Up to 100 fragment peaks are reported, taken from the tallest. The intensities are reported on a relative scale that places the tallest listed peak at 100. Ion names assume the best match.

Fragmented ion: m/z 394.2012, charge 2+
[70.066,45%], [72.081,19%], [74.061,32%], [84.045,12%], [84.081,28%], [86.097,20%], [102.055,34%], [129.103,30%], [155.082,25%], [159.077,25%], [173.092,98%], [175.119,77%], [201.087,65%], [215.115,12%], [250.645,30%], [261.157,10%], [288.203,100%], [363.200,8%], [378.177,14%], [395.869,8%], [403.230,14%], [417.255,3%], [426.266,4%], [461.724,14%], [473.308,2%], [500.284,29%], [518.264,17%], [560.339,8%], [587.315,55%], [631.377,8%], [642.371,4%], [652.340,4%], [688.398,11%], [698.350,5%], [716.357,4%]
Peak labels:
m/z 288.203: y2
m/z 173.092: a2
m/z 175.119: y1
m/z 201.087: b2
m/z 587.315: y5
m/z 70.066: Imm-P
m/z 102.055: Imm-E
m/z 250.645: y4²⁺
m/z 500.284: y4
m/z 86.097: Imm-L/I
m/z 403.230: y3
m/z 84.045: Imm-E-H2O
m/z 698.350: y6-H2O
m/z 716.357: y6
Potential peptides:
1. AESPDLR	99%
PTMs: none
Chemical formula: C32H54N10O13
Bonds covered: 6 of 6
From protein: Pre-mRNA 3'-end-processing factor FIP1 (Fip1l1, Q9D824)
Location: 278-284
Taxon: Mus musculus
Precursor neutral mass: 786.388 Da

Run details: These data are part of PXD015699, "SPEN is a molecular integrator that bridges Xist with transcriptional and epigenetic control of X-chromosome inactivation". The sample derives from Mus musculus. The sample: material: nuclear extract; extract: GFP-trap immunoprecipitate. The proteins were cleaved with trypsin. Spectra were acquired by HCD fragmentation; the instrument was Q Exactive HF-X.